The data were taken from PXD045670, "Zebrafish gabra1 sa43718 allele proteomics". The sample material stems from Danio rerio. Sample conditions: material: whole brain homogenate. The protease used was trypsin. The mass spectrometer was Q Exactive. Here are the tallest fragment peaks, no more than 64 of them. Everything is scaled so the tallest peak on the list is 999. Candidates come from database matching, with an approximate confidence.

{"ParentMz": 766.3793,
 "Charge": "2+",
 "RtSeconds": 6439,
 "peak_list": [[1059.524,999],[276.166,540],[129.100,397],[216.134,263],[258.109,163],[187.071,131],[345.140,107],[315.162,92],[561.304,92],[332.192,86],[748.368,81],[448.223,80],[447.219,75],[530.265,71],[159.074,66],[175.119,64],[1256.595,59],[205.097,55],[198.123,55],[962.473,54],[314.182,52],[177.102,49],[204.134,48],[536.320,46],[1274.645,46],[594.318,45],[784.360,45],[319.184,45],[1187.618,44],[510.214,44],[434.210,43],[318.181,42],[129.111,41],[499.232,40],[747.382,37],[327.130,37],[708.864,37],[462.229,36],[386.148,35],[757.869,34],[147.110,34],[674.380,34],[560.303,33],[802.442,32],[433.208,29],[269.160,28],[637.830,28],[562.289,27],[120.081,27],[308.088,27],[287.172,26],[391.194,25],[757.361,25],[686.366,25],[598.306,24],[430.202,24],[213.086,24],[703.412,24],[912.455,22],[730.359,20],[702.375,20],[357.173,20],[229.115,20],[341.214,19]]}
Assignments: y1 +R 175.119, y2 +T 276.166, y3 +D 391.194, y4 +A 462.229, y5 +V 561.304, y6 +I 674.380, y7 +Q 802.442, y8 +C[+57.0215] 962.473, y9 +P 1059.524, y9(2+) 530.265, y10 +K 1187.618, y10(2+) 594.318, y11 +S 1274.645, y11(2+) 637.830, y13(2+) +AA 708.864, b2 +DA 187.071, b3 +A 258.109, b4 +S 345.140, b12 1256.595, b4-18 327.130, a2 159.074, prec-17(2+) 757.869, int(SK-18) 198.123, int(SK) 216.134, int(ASK-18) 269.160, int(ASK) 287.172, int(PC[+57.0215]Q) 386.148, int(PC[+57.0215]QI) 499.232, int(PC[+57.0215]QIV) 598.306
Ranking: {"DAASKPC[+57.0215]QIVADTR": "firm, 99%"}
Modifications: carbamidomethylation on C7
Formula: C62H106N20O23S
Error: -1.3 ppm
Explained intensity: 64%
Bonds covered: 13 of 13
From protein: Elongation factor 2b (eef2b, Q6P3J5)
Protein positions: 826-839
Species: Danio rerio
Neutral mass: 1530.744 Da